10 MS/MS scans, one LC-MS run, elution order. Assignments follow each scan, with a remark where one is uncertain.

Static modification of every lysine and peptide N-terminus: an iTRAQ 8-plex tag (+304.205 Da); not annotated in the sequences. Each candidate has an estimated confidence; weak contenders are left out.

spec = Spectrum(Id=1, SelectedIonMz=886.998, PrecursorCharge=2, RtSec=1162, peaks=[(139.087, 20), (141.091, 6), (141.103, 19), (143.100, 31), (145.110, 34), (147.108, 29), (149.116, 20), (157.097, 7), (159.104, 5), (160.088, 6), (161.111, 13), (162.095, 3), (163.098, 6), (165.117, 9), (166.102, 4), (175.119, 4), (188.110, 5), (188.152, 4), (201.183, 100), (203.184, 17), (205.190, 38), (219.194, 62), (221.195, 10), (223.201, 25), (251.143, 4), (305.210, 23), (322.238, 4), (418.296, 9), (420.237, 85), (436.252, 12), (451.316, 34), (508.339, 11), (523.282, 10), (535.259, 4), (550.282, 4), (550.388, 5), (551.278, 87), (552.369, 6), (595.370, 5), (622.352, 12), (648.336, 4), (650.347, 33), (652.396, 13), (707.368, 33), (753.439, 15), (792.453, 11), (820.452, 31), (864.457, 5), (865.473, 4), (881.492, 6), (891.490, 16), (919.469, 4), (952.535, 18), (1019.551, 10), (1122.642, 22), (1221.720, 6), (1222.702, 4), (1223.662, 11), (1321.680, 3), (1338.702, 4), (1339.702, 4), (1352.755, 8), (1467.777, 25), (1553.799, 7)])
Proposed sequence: DMVGIAQTGSGK at M+1
How sure: very strong
Share of listed intensity explained: 46% | Observed mass: 1771.981 Da (M+1 peak)
Labelled peaks: 451.316 = y1; 508.339 = y2; 595.370 = y3; 652.396 = y4; 753.439 = y5; 881.492 = y6; 952.535 = y7; 1122.642 = y9; 1221.720 = y10; 1352.755 = y11; 420.237 = b1; 551.278 = b2; 650.347 = b3; 707.368 = b4; 820.452 = b5; 891.490 = b6; 1019.551 = b7; 1321.680 = b11; 523.282 = a2; 622.352 = a3; 792.453 = a5; 157.097 = int(VG); 305.210 = tag ion

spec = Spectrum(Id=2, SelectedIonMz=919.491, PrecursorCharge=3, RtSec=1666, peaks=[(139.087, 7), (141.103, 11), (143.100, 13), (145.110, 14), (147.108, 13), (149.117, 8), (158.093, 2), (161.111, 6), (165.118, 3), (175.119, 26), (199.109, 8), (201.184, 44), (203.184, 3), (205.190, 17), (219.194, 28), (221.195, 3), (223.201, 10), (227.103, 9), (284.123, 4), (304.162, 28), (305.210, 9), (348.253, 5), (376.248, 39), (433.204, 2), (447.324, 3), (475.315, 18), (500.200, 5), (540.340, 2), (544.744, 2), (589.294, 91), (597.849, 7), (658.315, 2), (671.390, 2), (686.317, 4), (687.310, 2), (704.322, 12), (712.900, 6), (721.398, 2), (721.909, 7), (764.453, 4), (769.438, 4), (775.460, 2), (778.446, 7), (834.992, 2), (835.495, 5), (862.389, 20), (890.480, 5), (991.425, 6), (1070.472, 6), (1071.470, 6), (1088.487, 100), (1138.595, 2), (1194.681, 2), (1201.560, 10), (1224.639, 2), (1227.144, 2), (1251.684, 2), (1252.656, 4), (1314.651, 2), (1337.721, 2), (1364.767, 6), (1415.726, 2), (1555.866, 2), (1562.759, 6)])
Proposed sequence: AVGKDDFTLIPEGTN(deam)GVEER
How sure: very strong
Share of listed intensity explained: 68% | Observed mass: 2755.451 Da
Labelled peaks: 175.119 = y1; 304.162 = y2; 433.204 = y3; 589.294 = y5; 704.322 = y6; 862.389 = y8; 991.425 = y9; 1088.487 = y10; 544.744 = y10(2+); 1201.560 = y11; 1314.651 = y12; 1415.726 = y13; 1562.759 = y14; 376.248 = b1; 475.315 = b2; 540.340 = b5(2+); 1194.681 = b6; 597.849 = b6(2+); 671.390 = b7(2+); 721.909 = b8(2+); 1555.866 = b9; 778.446 = b9(2+); 834.992 = b10(2+); 1227.144 = b18(2+); 158.093 = y1-17; 686.317 = y6-18; 1070.472 = y10-18; 1071.470 = y10-17; 712.900 = b8-18(2+); 769.438 = b9-18(2+); 348.253 = a1; 447.324 = a2; 199.109 = int(PE-28); 227.103 = int(PE); 284.123 = int(PEG); 500.200 = int(PEGTN(deam)); 305.210 = tag ion

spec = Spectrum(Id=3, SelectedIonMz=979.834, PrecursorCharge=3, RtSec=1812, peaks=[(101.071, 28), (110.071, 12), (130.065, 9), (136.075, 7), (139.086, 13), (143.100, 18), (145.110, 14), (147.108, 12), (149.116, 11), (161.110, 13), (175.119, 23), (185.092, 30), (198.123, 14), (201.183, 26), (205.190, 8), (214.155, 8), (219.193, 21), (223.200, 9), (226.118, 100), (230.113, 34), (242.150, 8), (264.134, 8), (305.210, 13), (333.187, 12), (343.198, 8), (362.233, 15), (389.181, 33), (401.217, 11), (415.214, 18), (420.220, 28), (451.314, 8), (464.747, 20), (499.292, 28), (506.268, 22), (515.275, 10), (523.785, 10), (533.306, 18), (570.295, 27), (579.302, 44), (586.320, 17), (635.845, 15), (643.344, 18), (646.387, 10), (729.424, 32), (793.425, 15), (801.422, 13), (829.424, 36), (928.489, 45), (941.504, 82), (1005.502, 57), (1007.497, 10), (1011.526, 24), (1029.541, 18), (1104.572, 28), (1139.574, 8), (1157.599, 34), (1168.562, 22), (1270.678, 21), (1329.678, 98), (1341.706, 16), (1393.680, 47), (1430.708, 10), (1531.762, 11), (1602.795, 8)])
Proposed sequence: GHSGWVTQIATTPQYPDM(ox)ILSASR at M+1
How sure: very strong
Share of listed intensity explained: 82% | Protein: Small ribosomal subunit protein RACK1 (A0A3Q1ETR9) | Position in protein: 13-36 | Organism: Acanthochromis polyacanthus | Observed mass: 2936.480 Da (M+1 peak)
Labelled peaks: 175.119 = y1; 333.187 = y3; 420.220 = y4; 533.306 = y5; 646.387 = y6; 793.425 = y7; 1005.502 = y9; 1168.562 = y10; 1393.680 = y12; 362.233 = b1; 499.292 = b2; 586.320 = b3; 643.344 = b4; 829.424 = b5; 415.214 = b5(2+); 928.489 = b6; 464.747 = b6(2+); 1029.541 = b7; 515.275 = b7(2+); 1157.599 = b8; 579.302 = b8(2+); 1270.678 = b9; 635.845 = b9(2+); 1341.706 = b10; 729.424 = y7-64; 941.504 = y9-64; 1104.572 = y10-64; 1531.762 = y14-64; 1011.526 = b7-18; 506.268 = b7-18(2+); 1139.574 = b8-18; 570.295 = b8-18(2+); 1329.678 = b22-17(2+); 198.123 = int(PQ-28); 214.155 = int(QI-28); 226.118 = int(PQ); 230.113 = int(TQ); 242.150 = int(QI); 343.198 = int(TQI); 389.181 = int(PQY); 101.071 = Imm-Q; 110.071 = Imm-H; 136.075 = Imm-Y; 305.210 = tag ion

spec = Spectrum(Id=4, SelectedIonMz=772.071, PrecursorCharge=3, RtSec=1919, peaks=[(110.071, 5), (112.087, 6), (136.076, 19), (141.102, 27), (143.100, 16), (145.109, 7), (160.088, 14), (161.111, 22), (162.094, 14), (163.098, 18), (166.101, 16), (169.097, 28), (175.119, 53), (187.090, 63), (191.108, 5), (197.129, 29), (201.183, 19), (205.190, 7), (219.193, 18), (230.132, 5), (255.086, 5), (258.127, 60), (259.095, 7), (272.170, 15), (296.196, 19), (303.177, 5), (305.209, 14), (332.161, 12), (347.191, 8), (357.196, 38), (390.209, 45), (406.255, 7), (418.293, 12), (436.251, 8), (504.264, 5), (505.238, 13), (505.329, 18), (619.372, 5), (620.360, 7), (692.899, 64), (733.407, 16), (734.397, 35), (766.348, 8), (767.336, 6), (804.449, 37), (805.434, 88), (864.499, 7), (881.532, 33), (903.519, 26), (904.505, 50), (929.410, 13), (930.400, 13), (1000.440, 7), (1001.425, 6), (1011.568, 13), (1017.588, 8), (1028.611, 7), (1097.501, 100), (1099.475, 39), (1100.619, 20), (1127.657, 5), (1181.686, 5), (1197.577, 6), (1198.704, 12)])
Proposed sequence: TVNN(deam)AVITVPAYFNDSQR
How sure: moderate
Competing matches: TVN(deam)NAVITVPAYFNDSQR (very weak)
Localization is not certain.
Protein: Heat shock protein 8 (A0A3Q1G0U8) | Position in protein: 138-155 | Organism: Acanthochromis polyacanthus | Observed mass: 2313.191 Da
Labelled peaks (top candidate): 175.119 = y1; 303.177 = y2; 390.209 = y3; 505.238 = y4; 766.348 = y6; 929.410 = y7; 1000.440 = y8; 1097.501 = y9; 406.255 = b1; 505.329 = b2; 619.372 = b3; 734.397 = b4; 805.434 = b5; 904.505 = b6; 1017.588 = b7; 1100.619 = b8-18; 332.161 = int(PAY); 112.087 = Imm-R-17; 136.076 = Imm-Y

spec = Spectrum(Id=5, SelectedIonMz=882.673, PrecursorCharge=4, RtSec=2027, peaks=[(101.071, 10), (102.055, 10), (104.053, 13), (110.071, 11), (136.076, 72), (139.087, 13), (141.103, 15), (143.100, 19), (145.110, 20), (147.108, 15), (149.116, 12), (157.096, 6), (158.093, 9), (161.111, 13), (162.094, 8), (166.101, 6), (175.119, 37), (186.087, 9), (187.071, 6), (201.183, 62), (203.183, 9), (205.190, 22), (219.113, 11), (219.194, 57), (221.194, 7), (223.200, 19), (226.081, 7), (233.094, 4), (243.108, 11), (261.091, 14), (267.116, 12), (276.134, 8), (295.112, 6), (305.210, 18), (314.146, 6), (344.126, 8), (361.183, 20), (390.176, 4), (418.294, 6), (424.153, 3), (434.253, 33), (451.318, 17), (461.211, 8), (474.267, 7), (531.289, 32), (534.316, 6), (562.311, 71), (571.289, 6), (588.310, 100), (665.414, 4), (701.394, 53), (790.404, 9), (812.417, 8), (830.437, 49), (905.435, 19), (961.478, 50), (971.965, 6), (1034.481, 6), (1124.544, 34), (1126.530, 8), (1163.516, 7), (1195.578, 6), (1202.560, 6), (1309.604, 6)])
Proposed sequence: EQPMDEEM(ox)KEAFQNAYMELGGLGER at M+1
How sure: moderate
Competing matches: EQPMDEEM(ox)KEAFQN(deam)AYMELGGLGER (very weak); EQPMDEEM(ox)KEAFQ(deam)NAYMELGGLGER (very weak)
Either deamidation, or the instrument picked a heavier isotope.
Protein: Sodium/potassium-transporting ATPase subunit alpha (A0A3Q1G984) | Position in protein: 514-538 | Organism: Acanthochromis polyacanthus | Observed mass: 3526.663 Da (M+1 peak)
Labelled peaks (top candidate): 175.119 = y1; 361.183 = y3; 474.267 = y4; 531.289 = y5; 588.310 = y6; 701.394 = y7; 830.437 = y8; 961.478 = y9; 1124.544 = y10; 1195.578 = y11; 434.253 = b1; 562.311 = b2; 790.404 = b4; 905.435 = b5; 1034.481 = b6; 1163.516 = b7; 971.965 = b11(2+); 158.093 = y1-17; 571.289 = y6-17; 534.316 = a2; 186.087 = int(NA); 187.071 = int(GE); 219.113 = int(AF); 233.094 = int(ME-28); 243.108 = int(QN); 261.091 = int(ME); 267.116 = int(YM-28); 276.134 = int(FQ); 295.112 = int(YM); 314.146 = int(QNA); 344.126 = int(PMD); 390.176 = int(FQN); 424.153 = int(YME); 461.211 = int(AFQN); 101.071 = Imm-Q; 102.055 = Imm-E; 104.053 = Imm-M; 136.076 = Imm-Y

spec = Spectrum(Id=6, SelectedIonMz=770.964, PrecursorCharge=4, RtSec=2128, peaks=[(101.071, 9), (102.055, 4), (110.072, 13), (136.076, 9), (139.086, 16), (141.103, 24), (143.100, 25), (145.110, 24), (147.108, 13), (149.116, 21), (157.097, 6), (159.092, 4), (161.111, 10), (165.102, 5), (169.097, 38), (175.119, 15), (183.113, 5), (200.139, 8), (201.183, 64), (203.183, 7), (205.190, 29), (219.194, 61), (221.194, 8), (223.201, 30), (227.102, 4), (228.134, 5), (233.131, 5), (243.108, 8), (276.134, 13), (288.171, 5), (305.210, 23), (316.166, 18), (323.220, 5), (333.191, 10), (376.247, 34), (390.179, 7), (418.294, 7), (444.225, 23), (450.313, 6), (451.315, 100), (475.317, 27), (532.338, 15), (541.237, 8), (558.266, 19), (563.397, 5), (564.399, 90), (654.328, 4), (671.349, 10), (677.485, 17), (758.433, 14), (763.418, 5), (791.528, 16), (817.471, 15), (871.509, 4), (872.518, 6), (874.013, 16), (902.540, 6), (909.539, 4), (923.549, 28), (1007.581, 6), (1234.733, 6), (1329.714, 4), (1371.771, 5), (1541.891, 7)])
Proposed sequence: AVGPEITKNDLVPAFQNLLK at M+1
How sure: very strong
Share of listed intensity explained: 48% | Observed mass: 3079.827 Da (M+1 peak)
Labelled peaks: 451.315 = y1; 564.399 = y2; 677.485 = y3; 791.528 = y4; 1234.733 = y8; 376.247 = b1; 475.317 = b2; 532.338 = b3; 758.433 = b5; 871.509 = b6; 817.471 = b10(2+); 874.013 = b11(2+); 923.549 = b12(2+); 1007.581 = b14(2+); 316.166 = int(PAF); 390.179 = int(FQN); 444.225 = int(PAFQ); 558.266 = int(PAFQN); 671.349 = int(PAFQNL); 763.418 = int(TKND); 101.071 = Imm-Q; 102.055 = Imm-E; 305.210 = tag ion; 872.518 = b6 iso1

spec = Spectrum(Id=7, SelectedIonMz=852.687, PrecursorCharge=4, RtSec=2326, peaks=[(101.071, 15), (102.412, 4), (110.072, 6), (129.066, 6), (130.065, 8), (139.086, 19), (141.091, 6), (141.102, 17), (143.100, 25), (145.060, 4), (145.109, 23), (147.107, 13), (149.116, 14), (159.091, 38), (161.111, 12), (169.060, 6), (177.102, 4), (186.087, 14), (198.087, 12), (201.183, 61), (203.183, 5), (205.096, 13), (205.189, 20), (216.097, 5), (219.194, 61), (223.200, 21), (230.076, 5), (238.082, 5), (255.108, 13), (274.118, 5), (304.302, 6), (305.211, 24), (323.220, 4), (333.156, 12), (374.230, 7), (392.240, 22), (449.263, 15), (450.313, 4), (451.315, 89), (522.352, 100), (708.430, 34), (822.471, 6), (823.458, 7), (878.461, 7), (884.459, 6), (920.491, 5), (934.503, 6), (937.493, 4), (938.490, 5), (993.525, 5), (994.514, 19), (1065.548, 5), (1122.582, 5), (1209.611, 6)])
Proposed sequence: SGPFGQLFRPDNFVFGQSGAGN(deam)NWAK
How sure: weak
Competing matches: SGPFGQIFRPDNFVFGQSGAGNN(deam)WAK (very weak); SGPFGQLFRPDNFVFGQSGAGNN(deam)WAK (very weak)
Observed mass: 3406.719 Da
Labelled peaks (top candidate): 451.315 = y1; 522.352 = y2; 708.430 = y3; 822.471 = y4; 937.493 = y5; 994.514 = y6; 1065.548 = y7; 1122.582 = y8; 1209.611 = y9; 392.240 = b1; 449.263 = b2; 878.461 = b6; 884.459 = b13(2+); 129.066 = int(GA); 145.060 = int(SG); 177.102 = int(FG-28); 186.087 = int(GQ); 198.087 = int(QS-18); 205.096 = int(FG); 216.097 = int(QS); 230.076 = int(DN); 333.156 = int(FGQ); 101.071 = Imm-Q; 159.091 = Imm-W; 305.211 = tag ion; 938.490 = y5 iso1

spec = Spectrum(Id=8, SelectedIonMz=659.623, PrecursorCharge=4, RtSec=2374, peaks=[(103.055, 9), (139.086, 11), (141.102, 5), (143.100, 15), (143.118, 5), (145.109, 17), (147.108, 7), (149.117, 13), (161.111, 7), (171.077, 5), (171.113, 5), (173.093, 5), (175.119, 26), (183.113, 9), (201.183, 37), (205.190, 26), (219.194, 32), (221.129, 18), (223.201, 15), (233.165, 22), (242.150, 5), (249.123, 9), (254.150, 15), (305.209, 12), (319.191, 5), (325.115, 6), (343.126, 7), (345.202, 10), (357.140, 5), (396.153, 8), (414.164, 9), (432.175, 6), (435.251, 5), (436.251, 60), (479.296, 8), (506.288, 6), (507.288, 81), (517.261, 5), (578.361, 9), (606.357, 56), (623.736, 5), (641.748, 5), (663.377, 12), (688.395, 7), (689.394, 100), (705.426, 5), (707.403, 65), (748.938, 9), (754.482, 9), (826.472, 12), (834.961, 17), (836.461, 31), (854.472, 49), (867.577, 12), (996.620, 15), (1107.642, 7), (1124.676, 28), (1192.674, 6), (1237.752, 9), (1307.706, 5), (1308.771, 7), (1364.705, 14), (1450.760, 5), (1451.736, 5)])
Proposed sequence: MAVTFIGN(deam)STAIQELFKR
How sure: strong
Share of listed intensity explained: 64% | Protein: Tubulin beta chain (A0A3Q1EK68) | Position in protein: 363-380 | Organism: Acanthochromis polyacanthus | Observed mass: 2634.463 Da
Labelled peaks: 175.119 = y1; 754.482 = y3; 867.577 = y4; 996.620 = y5; 1124.676 = y6; 1237.752 = y7; 1308.771 = y8; 705.426 = y9(2+); 748.938 = y10(2+); 834.961 = y12(2+); 436.251 = b1; 507.288 = b2; 606.357 = b3; 707.403 = b4; 854.472 = b5; 1107.642 = y6-17; 689.394 = b4-18; 836.461 = b5-18; 479.296 = a2; 578.361 = a3; 826.472 = a5; 143.118 = int(AV-28); 171.113 = int(AV); 173.093 = int(TA); 221.129 = int(TF-28); 242.150 = int(IQ); 249.123 = int(TF); 305.209 = tag ion

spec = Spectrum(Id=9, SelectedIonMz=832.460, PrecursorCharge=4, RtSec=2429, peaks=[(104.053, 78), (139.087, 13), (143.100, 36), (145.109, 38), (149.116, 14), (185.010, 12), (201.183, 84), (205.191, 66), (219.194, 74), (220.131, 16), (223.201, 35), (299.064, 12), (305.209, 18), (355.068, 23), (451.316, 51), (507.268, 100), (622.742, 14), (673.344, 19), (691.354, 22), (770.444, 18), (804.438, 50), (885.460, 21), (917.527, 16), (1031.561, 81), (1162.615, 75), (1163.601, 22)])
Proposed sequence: SDPSILGGMIVSIGDKYVDMSTK at M+1
How sure: strong
Share of listed intensity explained: 54% | Observed mass: 3325.811 Da (M+1 peak)
Labelled peaks: 451.316 = y1; 770.444 = y4; 885.460 = y5; 507.268 = b2; 691.354 = b4; 804.438 = b5; 917.527 = b6; 1031.561 = b8; 1162.615 = b9; 673.344 = b4-18; 104.053 = Imm-M; 305.209 = tag ion

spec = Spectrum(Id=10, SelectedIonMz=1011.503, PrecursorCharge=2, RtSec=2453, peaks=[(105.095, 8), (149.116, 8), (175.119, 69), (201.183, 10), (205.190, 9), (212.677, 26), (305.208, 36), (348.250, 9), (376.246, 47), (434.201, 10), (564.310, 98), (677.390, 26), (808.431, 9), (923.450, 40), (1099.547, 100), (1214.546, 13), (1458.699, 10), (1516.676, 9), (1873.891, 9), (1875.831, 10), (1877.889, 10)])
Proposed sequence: AMGIMN(deam)SFVSDIFER
How sure: very strong
Share of listed intensity explained: 82% | Observed mass: 2020.991 Da
Labelled peaks: 175.119 = y1; 1099.547 = y9; 1214.546 = y10; 376.246 = b1; 564.310 = b3; 677.390 = b4; 808.431 = b5; 923.450 = b6; 1458.699 = b11; 434.201 = y3-17; 348.250 = a1; 305.208 = tag ion

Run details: The sample comes from Acanthochromis polyacanthus. Sample conditions: material: whole brain; time: juvenile, 5 weeks old; extract: protein, tryptic peptides, SCX fractionated; mixed channels: control and elevated CO2 (short-term, long-term, inter-generational) for sensitive and tolerant parental phenotypes. The digestion used trypsin. Which instrument? Q Exactive HF.